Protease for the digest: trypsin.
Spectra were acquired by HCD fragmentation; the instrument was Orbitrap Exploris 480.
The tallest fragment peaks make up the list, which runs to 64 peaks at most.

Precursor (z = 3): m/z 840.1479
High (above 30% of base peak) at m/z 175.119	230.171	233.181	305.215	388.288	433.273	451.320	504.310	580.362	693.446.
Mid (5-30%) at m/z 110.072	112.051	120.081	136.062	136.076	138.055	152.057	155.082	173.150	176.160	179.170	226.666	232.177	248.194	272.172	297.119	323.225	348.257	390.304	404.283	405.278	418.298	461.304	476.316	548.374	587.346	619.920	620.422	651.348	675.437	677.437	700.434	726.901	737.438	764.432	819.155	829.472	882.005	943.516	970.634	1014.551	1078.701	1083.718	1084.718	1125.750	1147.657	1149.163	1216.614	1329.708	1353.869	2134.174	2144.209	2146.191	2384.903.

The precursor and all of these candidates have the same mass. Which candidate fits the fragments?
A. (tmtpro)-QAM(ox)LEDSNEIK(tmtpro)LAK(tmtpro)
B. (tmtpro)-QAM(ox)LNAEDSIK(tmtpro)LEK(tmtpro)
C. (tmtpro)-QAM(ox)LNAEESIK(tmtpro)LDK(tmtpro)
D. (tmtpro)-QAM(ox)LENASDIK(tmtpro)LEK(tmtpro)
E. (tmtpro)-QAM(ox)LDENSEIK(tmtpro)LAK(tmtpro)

Best fit: D
Count the b and y ions that match: 5 for A, 9 for B, 5 for C, 11 for D and 5 for E.

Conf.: almost certain
Assigned peaks: 451.320 -> y1, 580.362 -> y2, 693.446 -> y3, 1125.750 -> y4, 619.920 -> y5^2, 1353.869 -> y6, 677.437 -> y6^2, 433.273 -> b1, 504.310 -> b2, 651.348 -> b3, 764.432 -> b4, 675.437 -> y3-H2O, 587.346 -> b3-CH4SO, 700.434 -> b4-CH4SO, 829.472 -> b5-CH4SO, 943.516 -> b6-CH4SO, 1014.551 -> b7-CH4SO, 1216.614 -> b9-CH4SO, 405.278 -> a1, 476.316 -> a2, 305.215 -> intact tag